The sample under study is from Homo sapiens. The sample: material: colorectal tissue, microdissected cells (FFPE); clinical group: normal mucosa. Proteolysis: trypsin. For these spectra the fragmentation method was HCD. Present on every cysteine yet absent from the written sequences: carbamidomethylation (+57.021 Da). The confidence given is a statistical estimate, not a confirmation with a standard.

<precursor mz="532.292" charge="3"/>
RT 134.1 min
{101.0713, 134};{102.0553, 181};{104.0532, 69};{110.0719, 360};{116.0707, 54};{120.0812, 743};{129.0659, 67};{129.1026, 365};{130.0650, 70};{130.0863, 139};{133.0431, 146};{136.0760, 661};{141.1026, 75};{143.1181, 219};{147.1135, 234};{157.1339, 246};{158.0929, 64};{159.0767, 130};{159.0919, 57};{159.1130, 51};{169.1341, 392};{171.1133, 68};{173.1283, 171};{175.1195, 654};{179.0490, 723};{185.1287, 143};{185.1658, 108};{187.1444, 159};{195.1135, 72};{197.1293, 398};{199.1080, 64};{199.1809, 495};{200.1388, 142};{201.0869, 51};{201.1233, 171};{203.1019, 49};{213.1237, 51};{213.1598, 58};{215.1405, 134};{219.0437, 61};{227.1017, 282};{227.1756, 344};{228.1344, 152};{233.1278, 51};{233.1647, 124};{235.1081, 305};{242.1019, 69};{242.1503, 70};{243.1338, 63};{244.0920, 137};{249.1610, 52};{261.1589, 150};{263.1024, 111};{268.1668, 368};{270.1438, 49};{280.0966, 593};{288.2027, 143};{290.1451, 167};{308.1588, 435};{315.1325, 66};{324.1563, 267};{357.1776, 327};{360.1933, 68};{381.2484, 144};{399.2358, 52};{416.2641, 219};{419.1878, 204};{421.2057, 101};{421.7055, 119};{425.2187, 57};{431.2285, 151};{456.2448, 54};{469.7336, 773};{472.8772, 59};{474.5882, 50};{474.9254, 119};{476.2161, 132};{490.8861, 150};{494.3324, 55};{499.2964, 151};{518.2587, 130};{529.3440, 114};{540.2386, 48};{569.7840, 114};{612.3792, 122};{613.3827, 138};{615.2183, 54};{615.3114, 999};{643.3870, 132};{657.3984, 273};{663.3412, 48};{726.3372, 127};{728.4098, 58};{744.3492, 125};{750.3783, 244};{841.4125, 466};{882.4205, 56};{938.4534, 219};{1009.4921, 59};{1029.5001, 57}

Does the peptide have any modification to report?
No, none.

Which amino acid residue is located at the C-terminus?
R, that is, arginine.

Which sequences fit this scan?
LLYPVAPPEPVEDR
Match probability: 99%

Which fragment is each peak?
102.0553 = Imm-E | 136.0760 = Imm-Y | 158.0929 = y1-NH3 | 175.1195 = y1 | 199.1809 = a2 | 227.1756 = b2 | 268.1668 = int(PVA) | 290.1451 = y2 | 308.1588 = y5^2 | 324.1563 = int(PPE) | 360.1933 = int(YPV) | 419.1878 = y3 | 421.2057 = y7^2 | 431.2285 = int(YPVA) | 469.7336 = y8^2 | 518.2587 = y4 | 615.3114 = y5 | 657.3984 = b6 | 726.3372 = y6-H2O | 744.3492 = y6 | 841.4125 = y7 | 938.4534 = y8 | 1009.4921 = y9

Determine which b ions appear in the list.
b2 and b6.

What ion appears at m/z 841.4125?
m/z 841.4125 is identified as y7, representing the last 7 residues (PEPVEDR), charge 1+.

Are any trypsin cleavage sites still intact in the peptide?
Missed cleavages: none.